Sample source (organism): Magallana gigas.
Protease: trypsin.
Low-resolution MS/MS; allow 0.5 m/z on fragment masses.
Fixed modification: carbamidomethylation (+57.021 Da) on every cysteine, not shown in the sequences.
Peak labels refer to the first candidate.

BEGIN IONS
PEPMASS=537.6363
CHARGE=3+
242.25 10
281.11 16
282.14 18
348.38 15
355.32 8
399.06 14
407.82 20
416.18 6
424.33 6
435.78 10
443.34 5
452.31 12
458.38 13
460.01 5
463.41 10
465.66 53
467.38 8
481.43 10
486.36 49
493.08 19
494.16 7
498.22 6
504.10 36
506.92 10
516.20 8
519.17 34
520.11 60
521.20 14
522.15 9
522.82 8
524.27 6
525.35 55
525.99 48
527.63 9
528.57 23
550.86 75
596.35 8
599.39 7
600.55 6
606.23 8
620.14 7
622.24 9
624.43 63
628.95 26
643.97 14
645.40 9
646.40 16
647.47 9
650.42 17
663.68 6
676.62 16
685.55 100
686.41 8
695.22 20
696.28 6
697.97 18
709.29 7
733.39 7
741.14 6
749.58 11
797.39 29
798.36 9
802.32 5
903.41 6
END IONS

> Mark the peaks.
* 650.42 = y5
* 797.39 = y6 +F
* 463.41 = y7^2 +Q
* 506.92 = y8^2 +S
* 628.95 = y10^2 +PF
* 685.55 = y11^2 +L
* 749.58 = y12^2 +K
* 242.25 = b2 +LK
* 355.32 = b3 +L
* 452.31 = b4 +P
* 599.39 = b5 +F
* 407.82 = b7^2 +SQ
* 481.43 = b8^2 +F
* 424.33 = a4
* 798.36 = y6+i

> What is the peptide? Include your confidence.
LKLPFSQFENLFK
Conf.: almost certain

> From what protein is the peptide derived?
Heat shock 70 kDa protein 12B (CGI_10005614, K1PZL9), residues 375 to 387.